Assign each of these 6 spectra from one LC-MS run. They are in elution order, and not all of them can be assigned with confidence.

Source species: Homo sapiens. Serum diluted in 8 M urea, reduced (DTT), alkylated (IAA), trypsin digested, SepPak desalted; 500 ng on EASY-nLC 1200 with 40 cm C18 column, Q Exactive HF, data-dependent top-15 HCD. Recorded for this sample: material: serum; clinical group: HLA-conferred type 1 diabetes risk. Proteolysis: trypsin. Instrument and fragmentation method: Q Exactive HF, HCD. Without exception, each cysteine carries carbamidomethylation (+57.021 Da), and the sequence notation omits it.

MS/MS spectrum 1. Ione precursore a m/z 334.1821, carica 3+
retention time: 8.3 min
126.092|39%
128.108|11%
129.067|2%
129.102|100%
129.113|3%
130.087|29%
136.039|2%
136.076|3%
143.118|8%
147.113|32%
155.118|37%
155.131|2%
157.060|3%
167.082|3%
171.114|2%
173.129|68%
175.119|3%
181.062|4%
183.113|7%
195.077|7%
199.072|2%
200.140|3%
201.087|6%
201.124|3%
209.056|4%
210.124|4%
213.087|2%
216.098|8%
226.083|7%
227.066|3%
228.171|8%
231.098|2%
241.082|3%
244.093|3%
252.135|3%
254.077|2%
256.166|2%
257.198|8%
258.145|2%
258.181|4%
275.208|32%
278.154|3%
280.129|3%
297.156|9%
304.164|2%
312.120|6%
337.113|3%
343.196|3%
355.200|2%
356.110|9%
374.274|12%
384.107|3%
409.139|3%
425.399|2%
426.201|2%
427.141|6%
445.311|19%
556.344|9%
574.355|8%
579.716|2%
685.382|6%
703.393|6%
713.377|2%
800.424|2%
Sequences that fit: unassigned

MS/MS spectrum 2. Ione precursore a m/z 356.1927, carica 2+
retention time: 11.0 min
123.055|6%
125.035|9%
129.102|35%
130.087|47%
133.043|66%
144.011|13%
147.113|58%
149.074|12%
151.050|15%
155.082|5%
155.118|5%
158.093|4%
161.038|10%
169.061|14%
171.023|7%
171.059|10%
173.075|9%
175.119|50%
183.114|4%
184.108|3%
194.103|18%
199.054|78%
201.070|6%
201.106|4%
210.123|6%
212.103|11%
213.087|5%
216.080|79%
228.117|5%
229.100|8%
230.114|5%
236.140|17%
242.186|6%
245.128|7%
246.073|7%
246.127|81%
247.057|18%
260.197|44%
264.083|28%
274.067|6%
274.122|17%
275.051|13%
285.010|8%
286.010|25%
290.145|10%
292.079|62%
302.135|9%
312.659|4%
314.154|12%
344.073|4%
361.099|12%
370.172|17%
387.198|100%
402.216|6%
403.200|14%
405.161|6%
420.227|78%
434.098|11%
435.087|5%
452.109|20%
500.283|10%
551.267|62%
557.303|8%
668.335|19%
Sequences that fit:
  AT(-h2o)GIPDR (confidence 90%)
Annotation: {"175.119": "y1", "290.145": "y2", "387.198": "y3", "500.283": "y4", "557.303": "y5", "155.082": "b2", "212.103": "b3", "158.093": "y1-17", "370.172": "y3-17", "184.108": "a3"}

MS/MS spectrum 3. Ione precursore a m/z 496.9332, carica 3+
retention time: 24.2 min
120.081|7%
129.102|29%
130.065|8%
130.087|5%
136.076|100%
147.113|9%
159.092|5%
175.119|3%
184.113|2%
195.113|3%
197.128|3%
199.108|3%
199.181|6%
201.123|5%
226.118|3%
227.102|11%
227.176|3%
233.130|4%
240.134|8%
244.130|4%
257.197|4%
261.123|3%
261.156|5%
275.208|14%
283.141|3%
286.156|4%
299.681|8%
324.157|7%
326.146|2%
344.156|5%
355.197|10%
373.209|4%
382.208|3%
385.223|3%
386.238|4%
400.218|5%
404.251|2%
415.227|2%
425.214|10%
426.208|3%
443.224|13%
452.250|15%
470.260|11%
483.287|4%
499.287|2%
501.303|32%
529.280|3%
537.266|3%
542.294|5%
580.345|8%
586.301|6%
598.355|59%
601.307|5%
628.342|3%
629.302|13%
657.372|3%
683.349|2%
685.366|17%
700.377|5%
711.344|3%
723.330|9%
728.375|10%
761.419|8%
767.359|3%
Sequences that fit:
  (carb)-GDKVWVYPPEKK (confidence 80%)
Annotation: {"147.113": "y1", "275.208": "y2", "404.251": "y3", "501.303": "y4", "598.355": "y5", "299.681": "y5^2", "761.419": "y6", "344.156": "b3", "443.224": "b4", "629.302": "b5", "728.375": "b6", "129.102": "y1-18", "130.087": "y1-17", "257.197": "y2-18", "386.238": "y3-18", "483.287": "y4-18", "580.345": "y5-18", "326.146": "b3-18", "425.214": "b4-18", "711.344": "b6-17", "415.227": "a4", "601.307": "a5", "700.377": "a6", "195.113": "internal PP", "199.108": "internal PE-28", "227.102": "internal PE", "233.130": "internal YP-28", "244.130": "internal DK", "261.123": "internal YP", "286.156": "internal VW", "324.157": "internal PPE", "355.197": "internal PEK", "385.223": "internal VWV", "452.250": "internal PPEK", "529.280": "internal DKVW", "136.076": "immonium Y", "159.092": "immonium W"}

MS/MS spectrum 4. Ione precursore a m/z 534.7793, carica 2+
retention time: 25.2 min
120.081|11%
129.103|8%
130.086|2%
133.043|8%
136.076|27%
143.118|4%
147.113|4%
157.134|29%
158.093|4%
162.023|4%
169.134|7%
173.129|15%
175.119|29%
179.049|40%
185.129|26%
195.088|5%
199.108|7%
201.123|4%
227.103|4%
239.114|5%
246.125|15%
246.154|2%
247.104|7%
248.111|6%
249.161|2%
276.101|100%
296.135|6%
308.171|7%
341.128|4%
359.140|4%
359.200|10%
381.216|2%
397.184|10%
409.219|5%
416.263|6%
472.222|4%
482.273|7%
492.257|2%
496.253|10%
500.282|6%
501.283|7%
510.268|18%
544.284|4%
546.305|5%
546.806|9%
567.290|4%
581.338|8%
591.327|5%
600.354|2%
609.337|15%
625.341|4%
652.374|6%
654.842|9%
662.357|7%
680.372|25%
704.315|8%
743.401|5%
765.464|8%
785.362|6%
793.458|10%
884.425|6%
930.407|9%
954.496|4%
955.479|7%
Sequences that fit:
  LAVTTHGLPC (confidence 99%)
Annotation: {"179.049": "y1", "276.101": "y2", "785.362": "y7", "884.425": "y8", "185.129": "b2", "680.372": "b7", "793.458": "b8", "662.357": "b7-18", "157.134": "a2", "652.374": "a7", "765.464": "a8", "296.135": "internal THG", "308.171": "internal HGL", "397.184": "internal TTHG", "409.219": "internal THGL", "133.043": "immonium C(cam)"}

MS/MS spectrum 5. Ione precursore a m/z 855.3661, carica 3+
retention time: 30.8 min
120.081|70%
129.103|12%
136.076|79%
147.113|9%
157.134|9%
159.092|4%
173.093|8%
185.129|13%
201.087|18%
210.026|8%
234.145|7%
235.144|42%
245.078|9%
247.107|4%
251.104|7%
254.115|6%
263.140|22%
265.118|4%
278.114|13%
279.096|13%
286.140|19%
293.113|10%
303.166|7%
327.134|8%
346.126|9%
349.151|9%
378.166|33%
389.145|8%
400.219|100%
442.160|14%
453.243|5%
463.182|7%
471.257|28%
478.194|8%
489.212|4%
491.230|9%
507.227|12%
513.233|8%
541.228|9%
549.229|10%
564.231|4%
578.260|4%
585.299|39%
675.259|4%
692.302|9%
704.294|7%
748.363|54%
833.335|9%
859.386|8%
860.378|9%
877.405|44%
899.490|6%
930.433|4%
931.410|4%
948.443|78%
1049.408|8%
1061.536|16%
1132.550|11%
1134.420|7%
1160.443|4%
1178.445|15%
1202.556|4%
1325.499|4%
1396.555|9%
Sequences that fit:
  VYDYYETDEFAIAEYNAP(ox)CSK (confidence 90%)
Annotation: {"147.113": "y1", "234.145": "y2", "507.227": "y4", "254.115": "y4^2", "578.260": "y5", "692.302": "y6", "263.140": "b2", "378.166": "b3", "541.228": "b4", "704.294": "b5", "833.335": "b6", "1049.408": "b8", "1178.445": "b9", "1396.555": "b11", "129.103": "y1-18", "489.212": "y4-18", "1160.443": "b9-18", "235.144": "a2", "513.233": "a4", "346.126": "internal ETD", "349.151": "internal YNA", "442.160": "internal YDY", "463.182": "internal DEFA", "478.194": "internal AEYN", "120.081": "immonium F", "136.076": "immonium Y"}

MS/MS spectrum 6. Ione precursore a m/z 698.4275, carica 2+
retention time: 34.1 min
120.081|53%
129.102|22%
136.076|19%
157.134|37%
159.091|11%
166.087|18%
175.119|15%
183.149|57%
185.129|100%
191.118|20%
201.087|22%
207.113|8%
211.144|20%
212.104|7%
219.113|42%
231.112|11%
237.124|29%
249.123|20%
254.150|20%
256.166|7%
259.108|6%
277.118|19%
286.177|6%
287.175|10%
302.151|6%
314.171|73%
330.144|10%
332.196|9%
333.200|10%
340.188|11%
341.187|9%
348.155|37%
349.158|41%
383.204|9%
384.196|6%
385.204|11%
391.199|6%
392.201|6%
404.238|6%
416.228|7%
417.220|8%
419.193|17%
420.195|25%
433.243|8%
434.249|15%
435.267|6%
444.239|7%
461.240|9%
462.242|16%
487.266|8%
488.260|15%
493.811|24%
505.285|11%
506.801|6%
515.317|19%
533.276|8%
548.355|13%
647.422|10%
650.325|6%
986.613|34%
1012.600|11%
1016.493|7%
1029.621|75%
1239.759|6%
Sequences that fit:
  GVPIPNK(carb)VIFIR (confidence 90%)
Annotation: {"175.119": "y1", "435.267": "y3", "548.355": "y4", "647.422": "y5", "1029.621": "y8", "515.317": "y8^2", "1239.759": "y10", "254.150": "b3", "1012.600": "y8-17", "506.801": "y8-17^2", "129.102": "a2", "383.204": "internal PNK(carb)", "120.081": "immonium F"}